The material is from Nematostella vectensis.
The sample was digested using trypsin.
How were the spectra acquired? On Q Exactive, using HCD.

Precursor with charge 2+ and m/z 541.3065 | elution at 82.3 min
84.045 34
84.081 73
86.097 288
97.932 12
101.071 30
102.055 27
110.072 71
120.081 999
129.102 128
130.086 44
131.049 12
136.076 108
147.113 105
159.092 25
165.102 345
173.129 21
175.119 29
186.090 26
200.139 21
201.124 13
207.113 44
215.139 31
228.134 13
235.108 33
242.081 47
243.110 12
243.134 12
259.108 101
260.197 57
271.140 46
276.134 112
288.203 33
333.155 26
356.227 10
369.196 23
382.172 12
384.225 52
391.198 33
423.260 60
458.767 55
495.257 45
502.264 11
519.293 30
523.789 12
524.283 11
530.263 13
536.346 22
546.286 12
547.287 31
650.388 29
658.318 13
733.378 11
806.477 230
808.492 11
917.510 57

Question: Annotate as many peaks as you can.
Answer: 147.113 [y1+ +K] | 260.197 [y2+ +I] | 423.260 [y3+ +Y] | 536.346 [y4+ +L] | 650.388 [y5+ +N] | 806.477 [y7+ +GV] | 276.134 [b2+ +FQ] | 333.155 [b3+ +G] | 129.102 [y1-H2O+] | 130.086 [y1-NH3+] | 917.510 [y8-NH3+] | 259.108 [b2-NH3+] | 200.139 [int. NL-CO] | 228.134 [int. NL] | 271.140 [int. GVN] | 384.225 [int. GVNL] | 391.198 [int. NLY] | 84.045 [Imm-Q-NH3] | 84.081 [Imm-K-NH3] | 86.097 [Imm-L/I] | 101.071 [Imm-Q] | 120.081 [Imm-F] | 136.076 [Imm-Y]

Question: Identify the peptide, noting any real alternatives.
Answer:
1) FQGVNLYIK - 0.99

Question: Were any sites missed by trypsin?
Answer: It has none.

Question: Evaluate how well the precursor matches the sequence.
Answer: Referenced to the computed m/z of 541.3057, the error is +1.5 ppm.

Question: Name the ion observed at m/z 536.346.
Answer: m/z 536.346, ion y4+, the last 4 residues (LYIK), charge 1+.

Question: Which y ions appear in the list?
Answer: y1, y2, y3, y4, y5 and y7.